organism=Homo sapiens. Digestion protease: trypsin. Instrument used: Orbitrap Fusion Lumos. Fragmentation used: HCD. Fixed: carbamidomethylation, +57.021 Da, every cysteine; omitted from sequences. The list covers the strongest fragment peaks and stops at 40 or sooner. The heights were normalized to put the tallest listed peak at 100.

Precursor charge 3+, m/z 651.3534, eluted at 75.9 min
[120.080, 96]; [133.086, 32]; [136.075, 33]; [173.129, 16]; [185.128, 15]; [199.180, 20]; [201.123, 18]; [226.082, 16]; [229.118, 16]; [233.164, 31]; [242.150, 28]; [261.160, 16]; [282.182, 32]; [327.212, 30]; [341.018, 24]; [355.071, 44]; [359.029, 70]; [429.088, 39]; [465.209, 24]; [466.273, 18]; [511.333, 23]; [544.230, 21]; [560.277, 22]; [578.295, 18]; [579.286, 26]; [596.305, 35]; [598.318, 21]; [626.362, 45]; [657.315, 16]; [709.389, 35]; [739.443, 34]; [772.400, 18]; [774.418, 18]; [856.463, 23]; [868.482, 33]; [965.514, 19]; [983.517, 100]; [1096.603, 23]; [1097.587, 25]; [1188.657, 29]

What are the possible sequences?
ENAPAIIFIDEIDAIATK(+8) [very high]

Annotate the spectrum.
983.517 y9 | 120.080 imm(F) | 626.362 y6 | 709.389 b7 | 596.305 b6 | 739.443 y7 | 868.482 y8 | 282.182 int. PAI | 233.164 int. IF-CO | 327.212 y3 | 465.209 b5-H2O | 1096.603 y10 | 856.463 b8 | 511.333 y5 | 965.514 y9-H2O | 578.295 b6-H2O | 201.123 int. ID-CO | 226.082 b2-H2O | 261.160 int. IF | 229.118 int. ID | 185.128 int. AI